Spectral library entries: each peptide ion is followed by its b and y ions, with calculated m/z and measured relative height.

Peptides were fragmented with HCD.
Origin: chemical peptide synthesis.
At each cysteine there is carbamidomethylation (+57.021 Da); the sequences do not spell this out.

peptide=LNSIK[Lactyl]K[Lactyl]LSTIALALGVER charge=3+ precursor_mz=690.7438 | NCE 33
175.119(189) [y1]
228.134(114) [b2]
287.171(18) [y5^2+]
304.162(53) [y2]
315.166(89) [b3]
379.232(14) [y7^2+]
403.230(115) [y3]
414.745(137) [b6^2+]
414.751(137) [y8^2+]
428.250(52) [b4]
460.251(911) [y4]
471.287(87) [b7^2+]
471.293(87) [y9^2+]
514.803(23) [b8^2+]
573.336(583) [y5]
621.869(21) [b10^2+]
621.874(21) [y12^2+]
628.366(121) [b5]
644.373(784) [y6]
657.387(59) [b11^2+]
757.457(639) [y7]
828.483(999) [b6]
828.494(999) [y8]
941.567(323) [b7]
941.578(323) [y9]
1028.599(24) [b8]
1042.625(104) [y10]
1129.646(169) [b9]
1129.658(169) [y11]
1242.730(43) [b10]
1242.742(43) [y12]
1313.767(38) [b11]

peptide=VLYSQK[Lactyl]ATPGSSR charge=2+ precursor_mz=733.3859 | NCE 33
175.119(88) [y1]
213.160(380) [b2]
262.151(40) [y2]
349.183(25) [y3]
376.223(75) [b3]
406.204(52) [y4]
438.233(18) [y8^2+]
463.255(35) [b4]
502.262(37) [y9^2+]
503.257(999) [y5]
545.778(19) [y10^2+]
591.314(22) [b5]
604.305(455) [y6]
627.310(26) [y11^2+]
675.342(795) [y7]
683.852(12) [y12^2+]
791.430(40) [b6]
862.467(12) [b7]
875.458(613) [y8]
1003.517(235) [y9]
1090.549(672) [y10]
1253.612(469) [y11]
1366.696(26) [y12]

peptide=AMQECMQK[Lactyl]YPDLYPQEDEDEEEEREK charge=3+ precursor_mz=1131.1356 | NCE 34
203.085(116) [b2]
331.143(217) [b3]
432.257(231) [y3]
460.186(162) [b4]
819.384(246) [y6]
831.342(999) [y13^2+]
948.427(201) [y7]
1063.454(168) [y8]
1192.496(162) [y9]
1307.523(309) [y10]
1436.566(246) [y11]
1661.677(600) [y13]

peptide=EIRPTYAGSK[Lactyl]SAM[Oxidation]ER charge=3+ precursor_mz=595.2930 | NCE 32
175.119(304) [y1]
243.134(23) [b2]
261.621(20) [y4^2+]
299.171(23) [b5^2+]
304.162(82) [y2]
305.137(59) [y5^2+]
380.703(30) [b6^2+]
399.235(51) [b3]
405.195(155) [y6^2+]
416.222(72) [b7^2+]
448.711(97) [y7^2+]
451.197(164) [y3]
477.221(11) [y8^2+]
496.288(18) [b4]
512.740(26) [y9^2+]
522.234(326) [y4]
588.306(10) [b10^2+]
597.336(141) [b5]
609.266(999) [y5]
644.796(12) [y11^2+]
667.341(89) [b12^2+]
693.322(13) [y12^2+]
760.399(314) [b6]
771.372(11) [y13^2+]
809.382(174) [y6]
831.436(322) [b7]
888.457(256) [b8]
896.414(44) [y7]
953.436(159) [y8]
975.489(275) [b9]
1024.473(45) [y9]
1175.605(3) [b10]
1262.638(7) [b11]

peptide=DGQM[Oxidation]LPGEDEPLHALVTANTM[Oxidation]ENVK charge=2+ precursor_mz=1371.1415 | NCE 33
147.113(128) [y1]
301.114(786) [b3]
360.224(126) [y3]
448.150(999) [b4]
489.267(124) [y4]
561.234(334) [b5]
1023.478(469) [y9]
1091.028(228) [y20^2+]
1235.630(201) [y11]
1306.667(288) [y12]
1443.726(210) [y13]
1653.863(284) [y15]

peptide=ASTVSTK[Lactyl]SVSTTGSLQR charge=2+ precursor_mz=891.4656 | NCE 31
159.076(49) [b2]
175.119(258) [y1]
260.124(212) [b3]
303.178(82) [y2]
359.193(111) [b4]
416.262(63) [y3]
446.225(36) [b5]
503.294(51) [y4]
547.272(37) [b6]
560.315(285) [y5]
618.333(11) [y11^2+]
640.322(39) [b13^2+]
661.363(203) [y6]
668.857(10) [y12^2+]
683.838(7) [b14^2+]
712.373(25) [y13^2+]
747.388(31) [b7]
761.907(9) [y14^2+]
762.410(215) [y7]
834.420(48) [b8]
849.442(996) [y8]
948.511(346) [y9]
1035.543(999) [y10]
1235.659(345) [y11]
1336.707(265) [y12]
1423.739(553) [y13]
1522.807(21) [y14]
1607.812(8) [b16]
1623.855(3) [y15]

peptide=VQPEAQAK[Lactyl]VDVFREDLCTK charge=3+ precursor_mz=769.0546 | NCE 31
147.113(314) [y1]
228.134(999) [b2]
248.160(90) [y2]
454.230(71) [b4]
521.275(175) [y4]
525.267(8) [b5]
641.808(40) [y10^2+]
653.325(85) [b6]
826.919(30) [y13^2+]
835.431(38) [b14^2+]
1068.514(9) [y8]
1237.642(11) [b11]
1540.812(10) [b13]

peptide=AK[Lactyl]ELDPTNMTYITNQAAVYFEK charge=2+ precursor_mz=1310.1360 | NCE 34
147.113(172) [y1]
272.160(999) [b2]
276.155(165) [y2]
401.203(737) [b3]
423.224(290) [y3]
514.287(136) [b4]
586.287(679) [y4]
629.314(112) [b5]
685.356(123) [y5]
756.393(226) [y6]
827.415(170) [b7]
827.430(170) [y7]
1069.531(115) [y9]
1170.579(221) [y10]
1283.663(175) [y11]
1547.774(97) [y13]

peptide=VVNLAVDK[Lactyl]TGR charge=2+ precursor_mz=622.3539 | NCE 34
175.119(103) [y1]
199.144(262) [b2]
232.140(46) [y2]
313.187(433) [b3]
333.188(48) [y3]
374.203(13) [y6^2+]
426.271(71) [b4]
497.308(34) [b5]
506.787(7) [b9^2+]
533.304(251) [y4]
596.377(7) [b6]
648.331(365) [y5]
747.400(683) [y6]
818.437(999) [y7]
931.521(291) [y8]
1045.564(666) [y9]
1144.632(41) [y10]

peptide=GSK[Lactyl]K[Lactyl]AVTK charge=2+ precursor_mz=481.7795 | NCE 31
145.061(282) [b2]
147.113(483) [y1]
248.160(758) [y2]
309.695(3) [y5^2+]
345.177(146) [b3]
347.229(260) [y3]
358.203(2) [b6^2+]
408.727(8) [b7^2+]
409.753(557) [y6^2+]
418.266(498) [y4]
453.269(283) [y7^2+]
545.293(74) [b4]
616.330(92) [b5]
618.382(999) [y5]
715.398(42) [b6]
816.446(22) [b7]
818.498(464) [y6]

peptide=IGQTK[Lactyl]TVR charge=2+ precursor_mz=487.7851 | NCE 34
171.113(88) [b2]
175.119(179) [y1]
274.187(65) [y2]
288.179(20) [y4^2+]
299.171(42) [b3]
338.703(21) [y5^2+]
375.235(187) [y3]
400.219(7) [b4]
431.243(7) [y7^2+]
575.351(168) [y4]
600.335(7) [b5]
676.399(446) [y5]
804.457(203) [y6]
861.479(999) [y7]

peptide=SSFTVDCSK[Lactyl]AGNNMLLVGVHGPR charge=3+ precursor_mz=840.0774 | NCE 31
165.100(5) [y3^2+]
175.071(211) [b2]
175.119(276) [y1]
233.630(27) [y4^2+]
272.172(179) [y2]
283.164(25) [y5^2+]
311.675(35) [y6^2+]
322.140(167) [b3]
329.193(495) [y3]
361.209(69) [y7^2+]
417.751(94) [y8^2+]
423.187(355) [b4]
466.252(340) [y4]
474.293(4) [y9^2+]
522.256(68) [b5]
542.734(18) [b9^2+]
565.320(88) [y5]
596.835(13) [y11^2+]
622.342(999) [y6]
637.283(59) [b6]
653.856(5) [y12^2+]
682.367(83) [y13^2+]
717.885(107) [y14^2+]
721.410(603) [y7]
797.313(3) [b7]
817.943(81) [y15^2+]
834.494(546) [y8]
861.459(161) [y16^2+]
884.345(7) [b8]
947.578(426) [y9]
1078.619(100) [y10]
1192.662(131) [y11]
1216.096(3) [y22^2+]
1306.705(23) [y12]
1363.726(163) [y13]
1434.763(165) [y14]